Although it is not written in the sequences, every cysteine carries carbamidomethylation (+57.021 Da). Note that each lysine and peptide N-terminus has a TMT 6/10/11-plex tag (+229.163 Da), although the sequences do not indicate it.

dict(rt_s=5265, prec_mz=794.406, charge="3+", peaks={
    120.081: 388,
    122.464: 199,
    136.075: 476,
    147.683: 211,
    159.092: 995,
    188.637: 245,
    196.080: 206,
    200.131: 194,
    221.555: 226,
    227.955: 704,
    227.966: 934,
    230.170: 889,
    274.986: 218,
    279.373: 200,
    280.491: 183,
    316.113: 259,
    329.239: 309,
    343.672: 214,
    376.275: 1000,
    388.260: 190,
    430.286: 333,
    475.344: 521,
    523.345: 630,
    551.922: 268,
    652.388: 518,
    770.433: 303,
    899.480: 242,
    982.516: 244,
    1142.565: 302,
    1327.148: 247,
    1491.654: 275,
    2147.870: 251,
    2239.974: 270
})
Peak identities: {"y(1)": 376.275, "y(2)": 523.345, "y(3)": 652.388, "y(6)": 982.516, "b(1)": 329.239, "b(2)": 430.286, "b(5)": 770.433, "b(6)": 899.480, "b(8)": 1142.565, "F immonium": 120.081, "W immonium": 159.092, "intact tag": 230.170}
ID: VTPGWEENWAGCLEFK (99%)
Modified residues: only the fixed ones | Calculated mass: 2380.1927 Da | Share of listed intensity explained: 49% | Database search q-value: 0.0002 | From protein: Glutathione S-transferase D1 (GstD1, P20432) | Protein positions: 190-205 | Species: Drosophila melanogaster | Order not fixed by the main ion series: P3-W5, E7-N8, W9-A10, G11-L13

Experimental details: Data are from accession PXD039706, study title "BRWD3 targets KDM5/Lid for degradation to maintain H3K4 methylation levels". The material is from Drosophila melanogaster. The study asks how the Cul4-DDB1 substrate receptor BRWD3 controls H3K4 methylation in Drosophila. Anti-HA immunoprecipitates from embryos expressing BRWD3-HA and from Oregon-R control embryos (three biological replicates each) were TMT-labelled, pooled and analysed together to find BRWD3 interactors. The sample: material: embryos; time: 18-24 h after egg laying; extract: anti-HA immunoprecipitation; mixed conditions: BRWD3-HA IP and Oregon-R control IP, 3 replicates each. The protease here was trypsin. Setup: Orbitrap Fusion, HCD.